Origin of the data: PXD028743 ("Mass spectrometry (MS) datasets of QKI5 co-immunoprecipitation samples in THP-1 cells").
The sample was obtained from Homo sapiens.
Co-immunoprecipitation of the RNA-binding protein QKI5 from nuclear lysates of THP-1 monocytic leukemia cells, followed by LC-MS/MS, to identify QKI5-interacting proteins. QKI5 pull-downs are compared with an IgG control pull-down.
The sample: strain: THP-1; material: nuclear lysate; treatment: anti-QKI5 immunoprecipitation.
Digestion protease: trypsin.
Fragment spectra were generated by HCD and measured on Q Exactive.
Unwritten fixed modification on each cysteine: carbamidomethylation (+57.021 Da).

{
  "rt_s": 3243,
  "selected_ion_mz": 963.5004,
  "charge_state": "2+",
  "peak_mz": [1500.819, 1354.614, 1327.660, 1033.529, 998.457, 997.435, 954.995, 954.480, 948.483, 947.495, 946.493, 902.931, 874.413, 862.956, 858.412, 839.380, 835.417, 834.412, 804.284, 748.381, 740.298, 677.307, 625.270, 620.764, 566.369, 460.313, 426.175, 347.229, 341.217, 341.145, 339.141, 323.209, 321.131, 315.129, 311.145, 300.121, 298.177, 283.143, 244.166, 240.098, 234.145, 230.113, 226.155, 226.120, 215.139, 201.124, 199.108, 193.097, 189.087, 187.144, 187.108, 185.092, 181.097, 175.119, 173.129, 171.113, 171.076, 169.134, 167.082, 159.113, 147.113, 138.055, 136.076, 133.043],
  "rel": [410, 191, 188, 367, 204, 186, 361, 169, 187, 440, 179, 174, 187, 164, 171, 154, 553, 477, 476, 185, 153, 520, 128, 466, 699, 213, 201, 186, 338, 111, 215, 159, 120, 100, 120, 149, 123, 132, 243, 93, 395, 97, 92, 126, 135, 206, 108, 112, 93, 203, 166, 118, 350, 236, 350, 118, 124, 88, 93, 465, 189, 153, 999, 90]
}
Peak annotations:
147.113 → y1+ +K
234.145 → y2+ +S
347.229 → y3+ +L
460.313 → y4+ +L
1500.819 → y14+
862.956 → y16++ +HS
339.141 → b3+ +SNH
426.175 → b4+ +S
625.270 → b6+ +AQ
740.298 → b7+ +D
997.435 → b10+ +SAV
620.764 → b12++ +EN
677.307 → b13++ +L
321.131 → b3-H2O+
311.145 → a3+
954.995 → p-NH3++
315.129 → AQD internal
341.217 → NLL internal
Assignment: SNHSAQDSAVENLLLLSK [secure]
Modifications: none
Calculated mass: 1924.9854 Da
Error: +0.4 ppm
Bonds covered: 12 of 17
Protein: DNA-binding protein Ikaros (IKZF1, Q13422)
Taxon: Homo sapiens
Observed mass: 1924.986 Da
Order not shown by the fragments: S1-N2, A5-Q6, S8-V10, E11-N12